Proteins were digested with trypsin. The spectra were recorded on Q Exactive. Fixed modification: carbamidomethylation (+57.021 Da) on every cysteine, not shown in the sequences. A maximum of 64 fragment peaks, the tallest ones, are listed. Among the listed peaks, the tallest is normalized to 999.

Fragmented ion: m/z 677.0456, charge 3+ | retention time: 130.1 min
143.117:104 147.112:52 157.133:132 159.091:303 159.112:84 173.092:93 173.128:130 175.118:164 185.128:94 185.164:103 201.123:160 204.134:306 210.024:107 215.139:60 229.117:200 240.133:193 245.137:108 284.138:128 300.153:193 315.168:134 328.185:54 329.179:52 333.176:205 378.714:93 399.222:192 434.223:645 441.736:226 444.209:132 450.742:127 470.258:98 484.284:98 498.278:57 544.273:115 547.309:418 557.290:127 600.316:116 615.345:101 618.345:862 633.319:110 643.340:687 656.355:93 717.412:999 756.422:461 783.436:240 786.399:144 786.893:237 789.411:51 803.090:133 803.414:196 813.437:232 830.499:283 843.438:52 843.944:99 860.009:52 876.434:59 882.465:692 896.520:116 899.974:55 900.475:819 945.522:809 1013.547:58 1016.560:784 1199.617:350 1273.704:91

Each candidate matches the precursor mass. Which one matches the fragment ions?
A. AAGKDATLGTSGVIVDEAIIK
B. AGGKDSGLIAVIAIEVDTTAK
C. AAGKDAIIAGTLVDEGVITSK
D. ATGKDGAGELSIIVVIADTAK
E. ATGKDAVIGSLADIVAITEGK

Which one? E, ATGKDAVIGSLADIVAITEGK. Matched fragment ions of the b and y series: 1 for A, 1 for B, 1 for C, 5 for D and 21 for E.

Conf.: 99%
Ion assignments: 147.11 is y1, 157.13 is int. LA-CO, 173.09 is b2, 173.13 is int. SL-CO, 185.13 is int. LA, 201.12 is int. SL, 204.13 is y2, 215.14 is int. IT, 229.12 is int. DI, 300.15 is int. LAD, 315.17 is y3-H2O, 328.19 is int. DIV, 329.18 is int. GSLA, 333.18 is y3, 378.71 is b8 2+, 399.22 is int. DAVI, 434.22 is y4, 441.74 is b10-H2O 2+, 450.74 is b10 2+, 498.28 is b11-H2O 2+, 544.27 is b6, 547.31 is y5, 600.32 is b13 2+, 615.35 is a7, 618.35 is y6, 643.34 is b7, 717.41 is y7, 756.42 is b8, 813.44 is b9, 830.50 is y8, 882.47 is b10-H2O, 900.48 is b10, 945.52 is y9, 1016.56 is y10, 1199.62 is b13, 1273.70 is y13